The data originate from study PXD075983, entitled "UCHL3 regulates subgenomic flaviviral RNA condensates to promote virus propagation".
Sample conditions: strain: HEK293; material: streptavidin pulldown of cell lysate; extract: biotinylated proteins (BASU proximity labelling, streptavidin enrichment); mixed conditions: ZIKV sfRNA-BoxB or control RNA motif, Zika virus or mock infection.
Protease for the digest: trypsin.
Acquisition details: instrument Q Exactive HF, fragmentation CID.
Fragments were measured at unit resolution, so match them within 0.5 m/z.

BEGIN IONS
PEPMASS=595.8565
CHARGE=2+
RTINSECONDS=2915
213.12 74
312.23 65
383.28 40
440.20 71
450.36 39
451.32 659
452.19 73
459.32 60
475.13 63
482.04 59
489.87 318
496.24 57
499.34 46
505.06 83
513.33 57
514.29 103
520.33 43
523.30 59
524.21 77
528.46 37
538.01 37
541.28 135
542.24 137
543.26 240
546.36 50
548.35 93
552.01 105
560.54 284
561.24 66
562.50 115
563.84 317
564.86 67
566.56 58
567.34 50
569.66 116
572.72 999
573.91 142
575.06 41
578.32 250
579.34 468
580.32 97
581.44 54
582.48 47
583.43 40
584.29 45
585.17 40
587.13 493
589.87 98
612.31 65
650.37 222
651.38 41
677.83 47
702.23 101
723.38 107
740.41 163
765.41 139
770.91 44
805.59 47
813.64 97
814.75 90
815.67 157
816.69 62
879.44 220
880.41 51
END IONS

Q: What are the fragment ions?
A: 451.32 y1; 579.34 y2; 650.37 y3; 765.41 y4; 383.28 y4(2+); 879.44 y5; 440.20 y5(2+); 489.87 y6(2+); 546.36 y7(2+); 213.12 b2; 312.23 b3; 541.28 b5; 612.31 b6; 740.41 b7; 561.24 y2-H2O; 523.30 b5-H2O; 524.21 b5-NH3; 723.38 b7-NH3; 584.29 a6; 587.13 precursor-H2O(2+); 452.19 y1 M+1; 580.32 y2 M+1; 651.38 y3 M+1; 880.41 y5 M+1

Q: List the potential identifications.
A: VLVNDAQK(+304.21)
Confidence: secure

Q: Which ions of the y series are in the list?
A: y1, y2, y3, y4, y5, y6 and y7.

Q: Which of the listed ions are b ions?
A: b2, b3, b5, b6 and b7.